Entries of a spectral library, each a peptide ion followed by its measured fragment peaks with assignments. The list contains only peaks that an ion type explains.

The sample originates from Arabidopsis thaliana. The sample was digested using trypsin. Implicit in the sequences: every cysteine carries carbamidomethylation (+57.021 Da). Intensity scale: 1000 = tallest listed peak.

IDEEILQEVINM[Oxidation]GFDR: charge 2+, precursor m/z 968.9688
175.12, 224 <y1>
229.12, 181 <b2>
245.08, 105 <int DE>
259.09, 245 <int EE>
358.16, 283 <b3>
374.12, 355 <int DEE>
487.20, 793 <b4>
600.29, 513 <b5>
691.31, 240 <y6-CH4SO>
713.37, 211 <b6>
755.31, 571 <y6>
804.40, 209 <y7-CH4SO>
868.40, 550 <y7>
1032.51, 233 <y9-CH4SO>
1096.51, 783 <y9>
1224.57, 716 <y10>
1273.65, 409 <y11-CH4SO>
1337.65, 1000 <y11>
Certainty: 99%